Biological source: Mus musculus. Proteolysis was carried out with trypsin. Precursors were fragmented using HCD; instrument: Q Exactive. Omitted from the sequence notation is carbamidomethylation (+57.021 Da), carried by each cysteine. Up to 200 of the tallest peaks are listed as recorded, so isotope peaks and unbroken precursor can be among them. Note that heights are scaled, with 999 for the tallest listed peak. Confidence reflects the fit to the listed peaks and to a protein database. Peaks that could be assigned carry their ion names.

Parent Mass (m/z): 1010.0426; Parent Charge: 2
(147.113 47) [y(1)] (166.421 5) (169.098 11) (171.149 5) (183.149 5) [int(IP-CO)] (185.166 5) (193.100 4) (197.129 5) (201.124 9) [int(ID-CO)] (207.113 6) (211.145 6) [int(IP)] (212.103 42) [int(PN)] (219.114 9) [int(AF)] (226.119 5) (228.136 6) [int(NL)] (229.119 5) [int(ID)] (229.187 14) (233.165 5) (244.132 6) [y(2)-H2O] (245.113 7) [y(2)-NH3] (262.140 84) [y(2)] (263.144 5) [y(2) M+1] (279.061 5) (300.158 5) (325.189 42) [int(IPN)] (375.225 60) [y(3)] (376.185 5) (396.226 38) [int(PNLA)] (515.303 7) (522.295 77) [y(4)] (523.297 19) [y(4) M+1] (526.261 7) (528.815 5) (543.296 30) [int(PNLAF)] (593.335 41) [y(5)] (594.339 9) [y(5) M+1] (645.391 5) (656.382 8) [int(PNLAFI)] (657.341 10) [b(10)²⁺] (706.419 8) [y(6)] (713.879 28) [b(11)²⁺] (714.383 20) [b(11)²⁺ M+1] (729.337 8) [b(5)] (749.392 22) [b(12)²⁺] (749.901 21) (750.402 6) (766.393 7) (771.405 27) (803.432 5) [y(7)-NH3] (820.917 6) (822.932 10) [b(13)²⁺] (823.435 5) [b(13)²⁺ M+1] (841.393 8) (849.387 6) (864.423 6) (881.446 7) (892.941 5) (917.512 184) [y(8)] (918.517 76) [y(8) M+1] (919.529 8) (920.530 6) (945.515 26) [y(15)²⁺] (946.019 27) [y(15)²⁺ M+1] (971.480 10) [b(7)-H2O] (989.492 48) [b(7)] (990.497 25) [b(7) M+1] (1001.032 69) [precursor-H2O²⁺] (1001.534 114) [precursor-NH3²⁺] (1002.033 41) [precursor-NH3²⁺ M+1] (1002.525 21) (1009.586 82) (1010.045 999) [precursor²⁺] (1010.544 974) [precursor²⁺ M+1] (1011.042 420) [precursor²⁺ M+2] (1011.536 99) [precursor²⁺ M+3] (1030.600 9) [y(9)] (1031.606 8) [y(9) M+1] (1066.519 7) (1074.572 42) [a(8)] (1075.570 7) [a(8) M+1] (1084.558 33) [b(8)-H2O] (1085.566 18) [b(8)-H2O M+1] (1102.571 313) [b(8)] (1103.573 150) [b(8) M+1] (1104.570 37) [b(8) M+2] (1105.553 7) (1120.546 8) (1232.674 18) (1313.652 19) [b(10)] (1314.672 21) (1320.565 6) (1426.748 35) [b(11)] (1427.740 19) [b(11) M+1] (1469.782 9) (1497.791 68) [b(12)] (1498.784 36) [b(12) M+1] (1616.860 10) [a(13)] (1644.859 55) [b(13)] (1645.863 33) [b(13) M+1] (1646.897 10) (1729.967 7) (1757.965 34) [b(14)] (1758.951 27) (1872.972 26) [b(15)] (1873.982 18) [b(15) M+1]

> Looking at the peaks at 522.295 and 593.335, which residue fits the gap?
Difference 71.040, in line with alanine (A) (residue mass 71.037).

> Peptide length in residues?
Length: 16 residues.

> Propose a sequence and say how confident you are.
* EWQERFLIPNLAFIDK (99%)

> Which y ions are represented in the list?
y1, y2, y3, y4, y5, y6, y8, y9 and y15.

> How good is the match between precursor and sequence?
The calculated value is m/z 1010.0386, and the resulting error is +4.0 ppm.

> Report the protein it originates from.
Protein NipSnap homolog 3B (Nipsnap3b, Q9CQE1), residues 108 to 123.